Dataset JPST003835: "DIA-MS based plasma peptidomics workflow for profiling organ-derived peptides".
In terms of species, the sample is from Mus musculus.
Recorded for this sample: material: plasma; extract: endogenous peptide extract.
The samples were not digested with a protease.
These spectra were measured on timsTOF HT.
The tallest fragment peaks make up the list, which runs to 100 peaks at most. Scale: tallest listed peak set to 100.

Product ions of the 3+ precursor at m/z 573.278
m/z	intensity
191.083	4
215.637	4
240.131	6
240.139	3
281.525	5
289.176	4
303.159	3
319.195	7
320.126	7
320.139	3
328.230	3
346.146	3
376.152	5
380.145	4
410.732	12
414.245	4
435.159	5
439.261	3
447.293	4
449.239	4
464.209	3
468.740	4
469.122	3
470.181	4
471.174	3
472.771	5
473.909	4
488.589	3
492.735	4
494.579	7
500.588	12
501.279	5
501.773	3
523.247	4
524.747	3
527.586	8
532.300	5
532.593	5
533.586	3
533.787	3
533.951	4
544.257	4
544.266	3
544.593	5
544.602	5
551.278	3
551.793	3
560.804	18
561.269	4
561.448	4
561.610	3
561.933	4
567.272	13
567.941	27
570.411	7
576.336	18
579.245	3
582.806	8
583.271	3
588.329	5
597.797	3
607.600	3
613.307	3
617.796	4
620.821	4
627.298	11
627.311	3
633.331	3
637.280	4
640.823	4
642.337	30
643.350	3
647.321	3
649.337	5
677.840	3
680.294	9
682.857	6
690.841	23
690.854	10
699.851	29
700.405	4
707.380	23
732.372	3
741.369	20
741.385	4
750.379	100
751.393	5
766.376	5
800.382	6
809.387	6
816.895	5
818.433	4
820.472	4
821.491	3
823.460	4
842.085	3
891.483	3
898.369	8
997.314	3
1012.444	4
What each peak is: [(191.083, "a2"), (215.637, "y4-NH3 2+"), (319.195, "y3"), (320.126, "b3"), (380.145, "int. TDY"), (410.732, "y7 2+"), (435.159, "b4"), (447.293, "y4"), (500.588, "y13 3+"), (532.300, "y9 2+"), (544.266, "y14 3+"), (544.602, "y14 3+ M+1"), (551.793, "y10-H2O 2+"), (560.804, "y10 2+"), (567.272, "p-H2O 3+"), (576.336, "y5"), (633.331, "y11-H2O 2+"), (642.337, "y11 2+"), (690.841, "y12-H2O 2+"), (699.851, "y12 2+"), (707.380, "y6"), (741.369, "y13-H2O 2+"), (750.379, "y13 2+"), (820.472, "y7"), (898.369, "b8")]
Best candidate: SMTDYGKDLMEKAKT
Confidence: almost certain, 99%
Other candidates: -
Chemical formula: C72H120N18O26S2
Calculated monoisotopic mass: 1716.8063 Da
Protein match: Apolipoprotein A-II (Apoa2, P09813)
Species: Mus musculus